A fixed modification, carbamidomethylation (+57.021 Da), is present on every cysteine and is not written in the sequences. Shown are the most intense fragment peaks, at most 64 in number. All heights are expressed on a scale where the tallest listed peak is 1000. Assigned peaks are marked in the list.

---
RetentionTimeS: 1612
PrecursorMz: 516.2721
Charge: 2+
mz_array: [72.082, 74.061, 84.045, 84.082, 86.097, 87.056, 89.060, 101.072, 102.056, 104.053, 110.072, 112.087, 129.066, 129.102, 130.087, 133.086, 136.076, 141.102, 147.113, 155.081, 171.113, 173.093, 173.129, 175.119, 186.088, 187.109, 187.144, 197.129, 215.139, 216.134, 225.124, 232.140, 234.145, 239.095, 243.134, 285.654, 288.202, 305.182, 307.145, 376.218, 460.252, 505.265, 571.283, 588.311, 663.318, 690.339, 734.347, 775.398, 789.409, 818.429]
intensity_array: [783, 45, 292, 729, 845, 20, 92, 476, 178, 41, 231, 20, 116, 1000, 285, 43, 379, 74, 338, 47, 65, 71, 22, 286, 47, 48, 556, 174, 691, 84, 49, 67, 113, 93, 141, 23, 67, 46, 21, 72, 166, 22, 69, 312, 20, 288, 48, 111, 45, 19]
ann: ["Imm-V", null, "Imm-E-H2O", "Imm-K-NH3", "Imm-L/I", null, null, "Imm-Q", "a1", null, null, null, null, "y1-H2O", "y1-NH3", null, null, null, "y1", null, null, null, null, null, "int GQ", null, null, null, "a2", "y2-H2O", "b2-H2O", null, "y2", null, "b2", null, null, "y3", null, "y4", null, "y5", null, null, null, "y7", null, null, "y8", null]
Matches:
1) ELVGQEAASK (near certain)
Mods: none
Chemical formula: C43H74N12O17
Theoretical neutral mass: 1030.5295 Da
Share of listed intensity explained: 66%
Bond coverage: 7 of 9
Neutral mass: 1030.530 Da
Order taken from the database: E1-L2, G4-Q5

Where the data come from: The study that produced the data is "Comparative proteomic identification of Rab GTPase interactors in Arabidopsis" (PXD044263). Taxonomy: Arabidopsis thaliana. Recorded for this sample: strain: Col-0; material: roots; treatment: naphthyl acetic acid; dose: 5 µM; time: 3 days after treatment (17 days growth); medium: 0.3x Murashige and Skoog, 1% sucrose, liquid; extract: anti-GFP co-immunoprecipitation of crosslinked microsomes. The proteins underwent trypsin digestion. Data acquired on Q Exactive.